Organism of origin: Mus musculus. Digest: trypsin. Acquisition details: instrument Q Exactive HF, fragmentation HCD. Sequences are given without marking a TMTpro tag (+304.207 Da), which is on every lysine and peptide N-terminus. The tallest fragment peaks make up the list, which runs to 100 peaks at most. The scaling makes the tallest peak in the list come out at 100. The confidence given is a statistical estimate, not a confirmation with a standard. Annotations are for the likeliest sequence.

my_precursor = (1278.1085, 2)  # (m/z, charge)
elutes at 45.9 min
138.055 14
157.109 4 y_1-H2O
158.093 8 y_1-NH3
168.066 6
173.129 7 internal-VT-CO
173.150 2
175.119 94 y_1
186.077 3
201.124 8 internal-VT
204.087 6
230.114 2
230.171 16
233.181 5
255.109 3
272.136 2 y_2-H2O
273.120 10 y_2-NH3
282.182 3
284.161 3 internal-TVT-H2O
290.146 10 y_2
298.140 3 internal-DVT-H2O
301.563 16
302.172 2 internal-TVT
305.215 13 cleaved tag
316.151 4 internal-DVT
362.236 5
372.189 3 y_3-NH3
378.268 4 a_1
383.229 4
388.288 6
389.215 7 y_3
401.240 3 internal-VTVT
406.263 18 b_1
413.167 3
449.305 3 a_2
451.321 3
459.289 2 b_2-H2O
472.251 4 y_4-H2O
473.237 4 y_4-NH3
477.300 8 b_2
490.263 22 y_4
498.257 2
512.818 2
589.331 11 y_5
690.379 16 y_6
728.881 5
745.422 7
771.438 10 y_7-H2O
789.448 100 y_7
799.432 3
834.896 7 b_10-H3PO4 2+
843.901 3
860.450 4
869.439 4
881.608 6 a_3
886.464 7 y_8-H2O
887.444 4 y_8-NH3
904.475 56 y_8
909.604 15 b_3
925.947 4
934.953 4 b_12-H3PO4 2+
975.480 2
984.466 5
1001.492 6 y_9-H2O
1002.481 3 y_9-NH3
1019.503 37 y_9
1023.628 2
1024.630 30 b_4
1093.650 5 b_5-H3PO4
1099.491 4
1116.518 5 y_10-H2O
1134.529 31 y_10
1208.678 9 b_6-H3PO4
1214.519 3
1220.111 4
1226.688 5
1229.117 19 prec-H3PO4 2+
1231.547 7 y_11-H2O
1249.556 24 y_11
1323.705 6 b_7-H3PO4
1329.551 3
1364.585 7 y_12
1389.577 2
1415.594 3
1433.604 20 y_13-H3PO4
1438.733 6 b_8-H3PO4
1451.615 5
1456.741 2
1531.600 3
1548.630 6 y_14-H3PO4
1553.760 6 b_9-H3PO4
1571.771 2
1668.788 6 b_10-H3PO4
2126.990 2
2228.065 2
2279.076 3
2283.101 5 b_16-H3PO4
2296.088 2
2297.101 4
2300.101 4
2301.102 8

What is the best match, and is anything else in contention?
TAKDS[Phospho]DDDDDVTVTVDR (confidence 0.99)

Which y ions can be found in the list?
y1, y2, y3, y4, y5, y6, y7, y8, y9, y10, y11 and y12.

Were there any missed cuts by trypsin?
Uncut after K3; total 1.